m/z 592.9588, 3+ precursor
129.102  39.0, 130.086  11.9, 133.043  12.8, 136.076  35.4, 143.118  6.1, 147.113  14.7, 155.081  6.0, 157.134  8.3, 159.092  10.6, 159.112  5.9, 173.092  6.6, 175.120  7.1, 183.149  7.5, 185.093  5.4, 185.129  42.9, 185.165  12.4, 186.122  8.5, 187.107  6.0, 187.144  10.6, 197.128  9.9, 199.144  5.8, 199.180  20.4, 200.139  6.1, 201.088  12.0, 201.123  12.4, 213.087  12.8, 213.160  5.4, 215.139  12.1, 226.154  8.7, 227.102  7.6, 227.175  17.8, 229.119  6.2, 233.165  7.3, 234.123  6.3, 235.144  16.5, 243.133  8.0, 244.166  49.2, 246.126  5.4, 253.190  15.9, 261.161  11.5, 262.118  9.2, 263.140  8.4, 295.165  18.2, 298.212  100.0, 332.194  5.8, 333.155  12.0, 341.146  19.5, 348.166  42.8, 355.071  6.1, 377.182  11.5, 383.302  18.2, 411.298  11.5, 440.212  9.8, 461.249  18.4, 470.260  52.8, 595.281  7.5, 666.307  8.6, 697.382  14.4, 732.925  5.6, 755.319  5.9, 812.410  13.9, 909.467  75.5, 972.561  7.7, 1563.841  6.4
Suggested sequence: YVNFAC[Carbamidomethyl]LPDQVPEPK
Assignment confidence: confident
Alternative assignments: none
Modifications: carbamidomethylation on C6 | Precursor mass error: -0.4 ppm | Bond coverage: 11 of 14 | From protein: Peptidase S1 domain-containing protein (NEMVEDRAFT_v1g101093, A7S1T0) | Location: 123-137 | Residues the ladder does not order: Y1-V2, F4-A5, Q10-V11
Marked peaks: 147.113: y1; 244.166: y2; 187.107: y3^2; 470.260: y4; 697.382: y6; 812.410: y7; 909.467: y8; 263.140: b2; 377.182: b3; 595.281: b5; 755.319: b6; 129.102: y1-H2O; 130.086: y1-NH3; 226.154: y2-H2O; 235.144: a2; 333.155: internal NFA; 341.146: internal PDQ; 440.212: internal PDQV; 666.307: internal PDQVPE; 133.043: imm(C(cam)); 136.076: imm(Y)

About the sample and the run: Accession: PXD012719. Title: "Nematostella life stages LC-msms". The sample material stems from Nematostella vectensis. For digestion, trypsin was used. The data come from Q Exactive. Note that fragments of known charge are reported as if singly charged.